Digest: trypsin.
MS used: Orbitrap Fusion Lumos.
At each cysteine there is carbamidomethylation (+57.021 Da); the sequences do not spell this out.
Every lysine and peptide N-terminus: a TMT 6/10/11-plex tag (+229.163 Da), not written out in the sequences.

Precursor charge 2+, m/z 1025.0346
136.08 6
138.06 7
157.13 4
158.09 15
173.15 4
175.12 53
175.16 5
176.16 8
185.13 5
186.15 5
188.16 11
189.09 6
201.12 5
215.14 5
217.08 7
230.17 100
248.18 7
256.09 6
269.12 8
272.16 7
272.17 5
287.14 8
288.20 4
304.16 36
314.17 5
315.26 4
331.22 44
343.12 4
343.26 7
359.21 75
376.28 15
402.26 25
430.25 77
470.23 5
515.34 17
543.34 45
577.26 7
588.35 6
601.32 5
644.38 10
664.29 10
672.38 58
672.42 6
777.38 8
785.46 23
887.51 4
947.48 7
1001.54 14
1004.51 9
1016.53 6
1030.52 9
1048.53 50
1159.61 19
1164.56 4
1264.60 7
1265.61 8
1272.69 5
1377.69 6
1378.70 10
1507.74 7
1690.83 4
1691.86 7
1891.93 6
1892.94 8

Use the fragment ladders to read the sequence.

At charge 2+, a precursor m/z of 1025.0346 gives a neutral mass of 2048.055 Da.

y series (read from the C-terminus; start 19.018, water plus a proton):
y1 175.12: +156.10 = R
y2 304.16: +129.04 = E
y? 577.26: +273.10 = possibly C(+57.02) + L/I, or S + W (order not shown)
y? 664.29: +87.03 = S
y? 777.38: +113.09 = L/I
y? 947.48: +170.10 = possibly A + V, or G + L/I (order not shown)
y? 1048.53: +101.05 = T
y? 1264.60: +216.07 = possibly D + T, or E + S (order not shown)
y? 1377.69: +113.09 = L/I
Interval from the last y ion to the full peptide (MH+): 671.37 = an open gap

b-ion series, N-terminus onward, starting at 1.007 (a proton):
b1 359.21: +358.20 = E with the terminal +229.16
b2 430.25: +71.04 = A
b3 543.34: +113.09 = L/I
b4 672.38: +129.04 = E
b5 785.46: +113.08 = L/I
b7 1001.54: +216.08 = possibly D + T, or E + S (order not shown)
b9 1159.61: +158.07 = possibly A + S, or G + T (order not shown)
b10 1272.69: +113.08 = L/I

Across the two ladders, b 1159.61 to the complement of y 947.48: 57.02 = G

The steps fix EALEL<gap 216.08>TGLLS<gap 273.10>ER, where a mass stands for residues that they leave open. L = Leu or Ile.

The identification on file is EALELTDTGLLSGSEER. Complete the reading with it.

- TD: calculated 216.075, observed 216.08
- GSE: calculated 273.096, observed 273.10
Calculated mass 2048.048 Da; observed 2048.055 Da.

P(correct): 0.99
Annotated peaks: [(175.12, "y(1) +R"), (304.16, "y(2) +E"), (577.26, "y(5) +GSE"), (664.29, "y(6) +S"), (777.38, "y(7) +L"), (947.48, "y(9) +GL"), (1048.53, "y(10) +T"), (1264.60, "y(12) +TD"), (1377.69, "y(13) +L"), (359.21, "b(1) +E"), (430.25, "b(2) +A"), (543.34, "b(3) +L"), (672.38, "b(4) +E"), (785.46, "b(5) +L"), (1001.54, "b(7) +TD"), (1159.61, "b(9) +TG"), (1272.69, "b(10) +L"), (158.09, "y(1)-NH3"), (287.14, "y(2)-NH3"), (1030.52, "y(10)-H2O"), (331.22, "a(1)"), (402.26, "a(2)"), (515.34, "a(3)"), (644.38, "a(4)"), (157.13, "internal AL-CO"), (185.13, "internal AL"), (189.09, "internal TD-CO"), (201.12, "internal LS"), (215.14, "internal LT"), (217.08, "internal TD"), (272.16, "internal TGL"), (314.17, "internal ALE"), (230.17, "whole tag"), (1265.61, "y(12) M+1"), (1378.70, "y(13) M+1")]